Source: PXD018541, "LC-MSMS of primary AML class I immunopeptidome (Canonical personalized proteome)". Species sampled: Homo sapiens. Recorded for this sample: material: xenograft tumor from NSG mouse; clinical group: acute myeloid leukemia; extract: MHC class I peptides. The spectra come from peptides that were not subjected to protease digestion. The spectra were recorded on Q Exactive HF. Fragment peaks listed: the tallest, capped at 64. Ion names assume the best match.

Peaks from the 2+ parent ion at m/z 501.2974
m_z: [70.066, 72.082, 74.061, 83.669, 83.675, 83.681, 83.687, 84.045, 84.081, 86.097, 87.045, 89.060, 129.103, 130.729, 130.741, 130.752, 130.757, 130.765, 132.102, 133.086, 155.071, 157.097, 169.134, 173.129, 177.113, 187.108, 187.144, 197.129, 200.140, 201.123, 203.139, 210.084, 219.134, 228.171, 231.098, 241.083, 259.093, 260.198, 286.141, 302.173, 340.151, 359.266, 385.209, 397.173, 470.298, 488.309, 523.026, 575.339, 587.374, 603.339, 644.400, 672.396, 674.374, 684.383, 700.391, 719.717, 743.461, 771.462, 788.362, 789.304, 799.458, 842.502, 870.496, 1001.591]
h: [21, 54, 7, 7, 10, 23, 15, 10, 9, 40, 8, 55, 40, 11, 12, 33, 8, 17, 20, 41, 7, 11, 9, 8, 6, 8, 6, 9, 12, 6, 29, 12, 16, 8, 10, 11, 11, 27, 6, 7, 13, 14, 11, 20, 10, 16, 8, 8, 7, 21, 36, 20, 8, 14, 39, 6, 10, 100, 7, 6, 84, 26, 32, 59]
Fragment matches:
132.102: y(1)
203.139: y(2)
603.339: b(5)
302.173: b(5)^2+
700.391: b(6)
799.458: b(7)
870.496: b(8)
575.339: a(5)
672.396: a(6)
771.462: a(7)
842.502: a(8)
1001.591: precursor
70.066: immonium P
72.082: immonium V
84.081: immonium K-17
86.097: immonium L/I
Putative IDs:
1. KRNGFPVAL, highly likely, 95%
Formula: C46H76N14O11 | Theoretical neutral mass: 1000.5818 Da | Precursor mass error: -1.5 ppm | Bonds covered: 4 of 8 | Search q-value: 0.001 | Protein match: Myeloperoxidase (MPO, P05164) | Protein's organism: Homo sapiens